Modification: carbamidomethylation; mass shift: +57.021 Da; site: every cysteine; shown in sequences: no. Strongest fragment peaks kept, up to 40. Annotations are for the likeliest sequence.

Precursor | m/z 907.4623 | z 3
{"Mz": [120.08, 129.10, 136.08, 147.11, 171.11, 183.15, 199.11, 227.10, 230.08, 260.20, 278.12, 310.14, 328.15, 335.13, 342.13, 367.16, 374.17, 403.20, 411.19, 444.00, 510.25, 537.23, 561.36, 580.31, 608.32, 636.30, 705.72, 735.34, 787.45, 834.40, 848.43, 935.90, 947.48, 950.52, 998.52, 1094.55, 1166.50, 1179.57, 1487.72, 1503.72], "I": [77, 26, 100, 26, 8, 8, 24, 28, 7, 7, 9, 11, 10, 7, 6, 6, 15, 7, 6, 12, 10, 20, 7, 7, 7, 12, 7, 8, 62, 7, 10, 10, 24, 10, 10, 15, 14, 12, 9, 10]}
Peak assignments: 147.11 (y1), 260.20 (y2), 561.36 (y5), 787.45 (y7), 950.52 (y8), 1179.57 (y10), 848.43 (b7), 947.48 (b8), 1094.55 (b9), 129.10 (y1-H2O), 183.15 (a2), 171.11 (int GL), 199.11 (int PT), 227.10 (int PE), 230.08 (int ND), 278.12 (int YN), 310.14 (int TPE-H2O), 328.15 (int TPE), 335.13 (int YNG), 374.17 (int PEF), 537.23 (int PEFY), 735.34 (int PTPEFY), 120.08 (Imm-F), 136.08 (Imm-Y)
Peptide call: IPTPEFYVFYNGLNDYPETTVLK
Estimated probability: 90%
Mass error: +8.4 ppm
Explained intensity: 79%
Bonds covered: 9 of 22
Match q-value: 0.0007
From protein: Transposase (putative) YhgA-like domain-containing protein (HMPREF9195_02332, A0AA87NQ78)
Protein positions: 113-135
Order not fixed by the main ion series: I1-Y7, Y10-L13, N14-D15, P17-E18, T19-V21

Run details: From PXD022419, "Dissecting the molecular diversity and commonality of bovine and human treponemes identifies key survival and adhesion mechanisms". Sample conditions: material: cell pellet. Cleavage enzyme: trypsin. Tandem mass spectra were obtained on Q Exactive.